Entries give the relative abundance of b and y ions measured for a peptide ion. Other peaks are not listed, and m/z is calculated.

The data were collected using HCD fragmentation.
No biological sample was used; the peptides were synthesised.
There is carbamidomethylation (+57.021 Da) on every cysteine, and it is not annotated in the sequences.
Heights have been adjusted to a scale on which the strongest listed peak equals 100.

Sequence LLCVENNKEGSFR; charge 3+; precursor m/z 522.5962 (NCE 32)
1179.58  5% [y10]
1080.51  23% [y9]
951.46  15% [y8]
837.42  9% [y7]
726.85  24% [y12++]
723.38  10% [y6]
670.31  100% [y11++]
595.28  28% [y5]
590.29  32% [y10++]
540.76  19% [y9++]
476.24  9% [y8++]
466.24  26% [y4]
419.21  2% [y7++]
409.22  3% [y3]
387.21  6% [b3]
362.19  1% [y6++]
322.19  2% [y2]
227.18  16% [b2]
175.12  7% [y1]

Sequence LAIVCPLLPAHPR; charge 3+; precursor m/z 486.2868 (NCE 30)
1060.57  4% [y9]
900.54  38% [y8]
803.49  5% [y7]
767.45  4% [b7]
690.40  20% [y6]
672.38  3% [y12++]
654.36  7% [b6]
577.32  100% [y5]
557.31  9% [b5]
530.79  19% [y9++]
480.27  5% [y4]
450.77  17% [y8++]
409.23  6% [y3]
397.28  2% [b4]
345.71  3% [y6++]
298.21  18% [b3]
289.16  19% [y5++]
272.17  7% [y2]
205.12  1% [y3++]
185.13  23% [b2]
175.12  3% [y1]

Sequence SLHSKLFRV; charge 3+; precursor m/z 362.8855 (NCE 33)
749.47  73% [y6]
662.43  31% [y5]
553.31  2% [b5]
534.34  62% [y4]
500.31  2% [y8++]
443.77  34% [y7++]
425.21  6% [b4]
421.26  100% [y3]
375.24  4% [y6++]
338.18  21% [b3]
331.72  2% [y5++]
277.16  1% [b5++]
274.19  11% [y2]
267.67  2% [y4++]
211.13  1% [y3++]
201.12  6% [b2]
118.09  2% [y1]

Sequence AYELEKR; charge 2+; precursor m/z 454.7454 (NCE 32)
837.45  11% [y6]
674.38  100% [y5]
545.34  69% [y4]
432.26  13% [y3]
419.23  22% [y6++]
364.15  7% [b3]
303.21  29% [y2]
235.11  33% [b2]
175.12  46% [y1]

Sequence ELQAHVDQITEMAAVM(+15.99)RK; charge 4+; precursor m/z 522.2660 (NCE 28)
1052.52  5% [y9]
951.48  2% [y8]
921.44  4% [b8]
858.43  2% [y15++]
822.91  5% [y14++]
822.43  11% [y7]
793.38  6% [b7]
754.38  12% [y13++]
704.85  14% [y12++]
691.39  21% [y6]
653.00  5% [y17+++]
647.34  8% [y11++]
620.35  23% [y5]
615.31  10% [y16+++]
583.31  31% [y10++]
572.62  42% [y15+++]
568.29  2% [b10++]
548.94  18% [y14+++]
526.77  100% [y9++]
517.77  7% [b9++]
476.24  23% [y8++]
450.25  7% [y3]
411.72  21% [y7++]
351.51  5% [y9+++]
346.20  8% [y6++]
310.68  5% [y5++]
303.21  1% [y2]
275.16  1% [y4++]
243.13  12% [b2]
147.11  7% [y1]

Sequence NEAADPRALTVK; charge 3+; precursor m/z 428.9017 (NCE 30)
784.50  2% [y7]
585.83  2% [y11++]
521.31  12% [y10++]
501.19  1% [b5]
485.79  4% [y9++]
450.27  1% [y8++]
392.76  100% [y7++]
386.17  1% [b4]
315.13  6% [b3]
246.18  2% [y2]
244.09  12% [b2]
147.11  12% [y1]

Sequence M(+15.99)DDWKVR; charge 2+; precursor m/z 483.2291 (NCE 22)
818.42  35% [y6]
791.34  26% [b6]
703.39  74% [y5]
692.27  9% [b5]
588.36  100% [y4]
564.18  20% [b4]
409.71  11% [y6++]
402.28  40% [y3]
378.10  72% [b3]
352.20  32% [y5++]
294.68  10% [y4++]
274.19  47% [y2]
263.07  55% [b2]
175.12  51% [y1]

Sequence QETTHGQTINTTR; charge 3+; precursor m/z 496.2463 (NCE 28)
890.47  9% [y8]
833.45  4% [y7]
705.39  16% [y6]
679.84  9% [y12++]
654.28  5% [b6]
615.32  22% [y11++]
604.34  16% [y5]
564.79  5% [y10++]
514.27  9% [y9++]
491.26  100% [y4]
442.20  2% [b8++]
377.21  13% [y3]
276.17  4% [y2]
258.11  4% [b2]
175.12  4% [y1]